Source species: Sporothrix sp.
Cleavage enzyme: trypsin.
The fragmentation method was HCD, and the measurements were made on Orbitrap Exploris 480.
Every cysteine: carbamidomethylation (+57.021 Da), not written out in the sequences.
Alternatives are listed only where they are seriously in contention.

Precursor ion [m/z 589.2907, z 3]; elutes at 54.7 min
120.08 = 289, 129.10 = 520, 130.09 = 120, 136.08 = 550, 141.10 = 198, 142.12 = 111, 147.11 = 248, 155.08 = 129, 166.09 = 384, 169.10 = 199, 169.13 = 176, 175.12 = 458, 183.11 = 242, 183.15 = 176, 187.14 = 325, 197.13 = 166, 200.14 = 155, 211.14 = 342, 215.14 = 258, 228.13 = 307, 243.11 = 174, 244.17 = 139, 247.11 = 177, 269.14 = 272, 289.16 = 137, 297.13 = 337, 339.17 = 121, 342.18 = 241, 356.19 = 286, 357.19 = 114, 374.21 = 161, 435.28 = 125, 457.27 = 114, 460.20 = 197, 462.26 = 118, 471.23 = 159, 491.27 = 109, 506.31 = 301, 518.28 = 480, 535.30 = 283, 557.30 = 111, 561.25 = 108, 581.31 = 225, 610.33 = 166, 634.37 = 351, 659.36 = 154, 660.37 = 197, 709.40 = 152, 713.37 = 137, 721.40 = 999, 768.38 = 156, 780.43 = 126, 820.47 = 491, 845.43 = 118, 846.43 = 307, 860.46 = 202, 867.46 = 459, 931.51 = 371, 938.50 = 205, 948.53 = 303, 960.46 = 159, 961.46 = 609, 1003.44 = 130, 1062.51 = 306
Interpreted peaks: 136.08 (Y immonium) | 175.12 (y1) | 634.37 (y5) | 506.31 (y4) | 120.08 (F immonium) | 610.33 (b6) | 1003.44 (b9) | 435.28 (y3)
Candidates, best first:
1) IGRPGEYDDEQAFLR (confidence 80%)
2) IGRPGEYDDEQAFIR (confidence 10%)
These differ only by I and L, which have the same mass.
Neutral mass: 1764.850 Da